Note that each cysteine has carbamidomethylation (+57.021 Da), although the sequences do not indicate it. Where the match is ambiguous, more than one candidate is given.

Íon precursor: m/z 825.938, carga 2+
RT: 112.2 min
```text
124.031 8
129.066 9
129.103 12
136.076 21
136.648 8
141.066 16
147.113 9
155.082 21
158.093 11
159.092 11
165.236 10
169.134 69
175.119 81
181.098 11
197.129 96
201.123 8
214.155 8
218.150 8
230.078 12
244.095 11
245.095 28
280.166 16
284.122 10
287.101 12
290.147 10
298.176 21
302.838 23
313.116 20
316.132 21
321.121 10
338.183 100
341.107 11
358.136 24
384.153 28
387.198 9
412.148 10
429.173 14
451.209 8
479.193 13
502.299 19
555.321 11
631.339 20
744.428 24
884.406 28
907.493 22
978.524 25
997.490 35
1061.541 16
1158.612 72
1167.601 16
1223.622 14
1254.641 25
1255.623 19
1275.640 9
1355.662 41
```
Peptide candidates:
1. VPVTSGLISAVSSDYR - very strong, 99%
Mods: none; Formula: C72H119N19O25; Theoretical neutral mass: 1649.8625 Da; Share of listed intensity explained: 46%; Cleavages seen: 8 of 15; Protein match: Metal resistance protein (PMI0439, B4EV20)
Ions assigned:
- Y immonium, 136.08
- y1-NH3, 158.09
- a2, 169.13
- y1, 175.12
- b2, 197.13
- VT internal, 201.12
- PVT-H2O internal, 280.17
- PVT internal, 298.18
- y2, 338.18
- y8, 884.41
- y9, 997.49
- y11, 1167.60
- y12, 1254.64
- y13, 1355.66

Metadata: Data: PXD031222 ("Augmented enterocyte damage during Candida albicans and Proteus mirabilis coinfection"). Species listed for the study: Candida albicans and Proteus mirabilis HI4320. Protease: trypsin. The peptides were measured on Q Exactive HF.